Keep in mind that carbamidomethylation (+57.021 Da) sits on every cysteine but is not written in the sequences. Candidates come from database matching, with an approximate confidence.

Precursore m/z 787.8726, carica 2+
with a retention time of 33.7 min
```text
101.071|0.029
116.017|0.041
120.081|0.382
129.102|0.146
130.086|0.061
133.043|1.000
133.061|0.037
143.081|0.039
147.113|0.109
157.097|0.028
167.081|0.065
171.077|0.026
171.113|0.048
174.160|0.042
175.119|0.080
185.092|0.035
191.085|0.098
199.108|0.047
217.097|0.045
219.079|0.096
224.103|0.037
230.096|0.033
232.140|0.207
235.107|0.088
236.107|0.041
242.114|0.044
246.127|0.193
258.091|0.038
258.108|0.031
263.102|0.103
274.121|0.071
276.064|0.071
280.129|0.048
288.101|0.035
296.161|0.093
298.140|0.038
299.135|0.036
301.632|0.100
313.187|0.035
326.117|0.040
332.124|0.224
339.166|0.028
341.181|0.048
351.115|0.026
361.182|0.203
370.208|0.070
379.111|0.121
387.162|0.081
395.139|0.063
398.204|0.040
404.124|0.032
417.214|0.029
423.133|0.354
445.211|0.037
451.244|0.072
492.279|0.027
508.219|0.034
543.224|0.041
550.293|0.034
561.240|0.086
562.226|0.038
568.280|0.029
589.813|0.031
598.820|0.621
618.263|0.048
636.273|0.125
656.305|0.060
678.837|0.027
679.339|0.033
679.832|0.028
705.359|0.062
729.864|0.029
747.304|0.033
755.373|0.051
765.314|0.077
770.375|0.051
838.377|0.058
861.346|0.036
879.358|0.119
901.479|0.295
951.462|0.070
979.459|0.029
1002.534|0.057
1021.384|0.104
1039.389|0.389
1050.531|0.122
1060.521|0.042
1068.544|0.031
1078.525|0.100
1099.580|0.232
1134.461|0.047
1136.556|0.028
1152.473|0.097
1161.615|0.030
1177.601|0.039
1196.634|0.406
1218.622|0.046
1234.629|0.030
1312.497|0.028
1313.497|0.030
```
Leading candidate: SMCPPTPVGCELVK
Assignment confidence: confident, 99%
Modified residues: only the fixed ones
Elemental formula: C66H111N17O21S3
Monoisotopic mass: 1573.7303 Da
Backbone bonds with an ion: 7 of 13
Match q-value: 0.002
Measured neutral mass: 1573.731 Da
Specificity: one end was not made by the enzyme
Annotated peaks: y1 at 147.113 | y6 at 705.359 | y8 at 901.479 | y8 2+ at 451.244 | y9 at 1002.534 | y10 at 1099.580 | y10 2+ at 550.293 | y11 at 1196.634 | y11 2+ at 598.820 | y12 2+ at 678.837 | b2 at 219.079 | b3 at 379.111 | y1-H2O at 129.102 | y1-NH3 at 130.086 | y11-H2O 2+ at 589.813 | a2 at 191.085 | a3 at 351.115 | internal-PPT at 296.161 | internal-PPTPV at 492.279 | internal-PVGCE at 543.224 | internal-PVGCEL at 656.305 | imm(C(cam)) at 133.043 | y12 2+ M+1 at 679.339

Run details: The biological source of the sample is Xenopus laevis. Conditions of this sample: material: calvaria bone (frontoparietal); time: stage NF60 (metamorphic tadpole). Protease for the digest: trypsin. Instrument used: Q Exactive HF-X. Fragmentation used: HCD.